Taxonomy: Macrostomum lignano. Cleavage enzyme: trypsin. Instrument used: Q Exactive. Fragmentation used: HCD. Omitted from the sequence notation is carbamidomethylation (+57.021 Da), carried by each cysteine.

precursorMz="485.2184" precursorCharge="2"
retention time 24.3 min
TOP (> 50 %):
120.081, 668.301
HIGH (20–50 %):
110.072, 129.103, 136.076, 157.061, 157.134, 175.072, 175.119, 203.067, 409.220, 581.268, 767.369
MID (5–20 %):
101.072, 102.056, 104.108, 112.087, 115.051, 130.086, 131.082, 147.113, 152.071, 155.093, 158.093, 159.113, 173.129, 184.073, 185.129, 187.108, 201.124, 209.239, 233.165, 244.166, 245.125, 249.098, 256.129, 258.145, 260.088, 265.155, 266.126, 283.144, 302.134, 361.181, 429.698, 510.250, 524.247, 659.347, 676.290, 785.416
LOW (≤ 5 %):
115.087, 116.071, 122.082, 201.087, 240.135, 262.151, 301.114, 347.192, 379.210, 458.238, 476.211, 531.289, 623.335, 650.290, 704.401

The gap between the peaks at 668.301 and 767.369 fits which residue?
For a gap of 99.068, the match is valine (V), with residue mass 99.068.

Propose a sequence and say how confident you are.
SDVSGDFSR (confident, 99%)

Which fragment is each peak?
y1 175.119, y2 262.151, y3 409.220, y4 524.247, y5 581.268, y6 668.301, y7 767.369, b2 203.067, b3 302.134, y1-NH3 158.093, y2-NH3 245.125, y6-H2O 650.290, a2 175.072, p-H2O^2 476.211, internal VS-CO 159.113, internal VS 187.108, internal SGD 260.088, immonium R-NH3 112.087, immonium F 120.081

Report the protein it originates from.
Uncharacterized protein (BOX15_Mlig017507g1, A0A267GB27), residues 138 to 146 (not unique: other genes encoding it, 1).